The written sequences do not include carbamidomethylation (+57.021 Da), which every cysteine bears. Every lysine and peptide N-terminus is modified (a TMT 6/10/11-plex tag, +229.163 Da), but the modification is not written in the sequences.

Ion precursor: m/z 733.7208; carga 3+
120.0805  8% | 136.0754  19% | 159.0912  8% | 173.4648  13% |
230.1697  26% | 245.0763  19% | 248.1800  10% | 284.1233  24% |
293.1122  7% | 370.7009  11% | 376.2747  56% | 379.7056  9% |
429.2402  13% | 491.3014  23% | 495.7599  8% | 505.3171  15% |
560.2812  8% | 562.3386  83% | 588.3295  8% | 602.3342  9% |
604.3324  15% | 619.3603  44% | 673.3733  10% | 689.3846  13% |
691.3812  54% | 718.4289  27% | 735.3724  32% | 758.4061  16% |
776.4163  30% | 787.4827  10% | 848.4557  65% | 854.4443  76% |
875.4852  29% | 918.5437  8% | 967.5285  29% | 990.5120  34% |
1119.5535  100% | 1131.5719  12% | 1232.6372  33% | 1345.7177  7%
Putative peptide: MLNTSVDEIIYEGEK (near certain, 99%)
Modifications: only the fixed ones; Formula: C91[13C]8H161N19[15N]2O32S; Theoretical neutral mass: 2198.1546 Da; Matched intensity: 64%; Bonds covered: 11 of 14; Taxon: Chaetomium thermophilum; Measured neutral mass: 2198.141 Da; Stretches of unproven order: M1-T4
Ions assigned:
b8	1119.5535
y3	562.3386
y5	854.4443
y1	376.2747
y4	691.3812
b7	990.5120
b9	1232.6372
b5	776.4163
y6	967.5285
b6	875.4852
tag ion	230.1697
int DE	245.0763
immonium Y	136.0754
b5-H2O	758.4061
y2	505.3171
b4	689.3846
y4-H2O	673.3733
b10	1345.7177
int YE	293.1122

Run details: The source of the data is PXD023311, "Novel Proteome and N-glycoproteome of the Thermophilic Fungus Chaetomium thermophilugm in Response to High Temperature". The sample was taken from Thermochaetoides thermophila. Sample conditions: strain: CGMCC 3.17990; material: mycelium; medium: CCM medium; time: 3 days growth; temperature: 30, 50 and 55 °C mixed in one TMT set; fraction: 9. Protein digestion was performed with trypsin. How were the spectra acquired? On Q Exactive Plus, using HCD.